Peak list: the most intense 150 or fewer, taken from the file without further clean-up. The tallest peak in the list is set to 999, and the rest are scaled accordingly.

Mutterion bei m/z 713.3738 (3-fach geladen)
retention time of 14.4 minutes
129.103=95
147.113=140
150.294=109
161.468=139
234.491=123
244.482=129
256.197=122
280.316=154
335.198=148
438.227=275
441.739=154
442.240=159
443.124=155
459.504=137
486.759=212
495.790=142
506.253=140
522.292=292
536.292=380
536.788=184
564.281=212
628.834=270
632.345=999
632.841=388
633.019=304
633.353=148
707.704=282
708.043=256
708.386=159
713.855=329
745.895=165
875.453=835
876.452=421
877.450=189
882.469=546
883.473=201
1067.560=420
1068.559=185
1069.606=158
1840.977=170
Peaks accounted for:
| m/z | ion |
|---|---|
| 147.11 | y1 |
| 335.20 | y3 |
| 882.47 | y8 |
| 441.74 | y8²⁺ |
| 1067.56 | y10 |
| 632.35 | y12²⁺ |
| 875.45 | b7 |
| 438.23 | b7²⁺ |
| 486.76 | b8²⁺ |
| 536.29 | b9²⁺ |
| 628.83 | b11²⁺ |
| 745.90 | b13²⁺ |
| 129.10 | y1-H2O |
| 707.70 | parent-NH3³⁺ |
| 442.24 | y8²⁺+i |
| 632.84 | y12²⁺+i |
| 708.04 | parent-NH3³⁺+i |
| 876.45 | b7+i |
| 877.45 | b7+2i |
| 883.47 | y8+i |
| 1068.56 | y10+i |
Peptide: QDQRPLHPVANPHAEISTK
Certainty: 0.90
Mods: none
Mass error: -1.5 ppm
Cleavages seen: 7 of 18
Species: Homo sapiens
Specificity: one end was not made by the enzyme
Order taken from the database: Q1-H7, A10-N11, P12-H13, A14-I16, S17-T18

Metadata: The sample was obtained from Homo sapiens. Recorded for this sample: strain: HepG2; material: cell lysate; extract: biotinylated RNA probe streptavidin pull-down; fraction: gel band 05. Digestion enzyme: trypsin. Measurements were performed with Orbitrap Fusion Lumos as the instrument.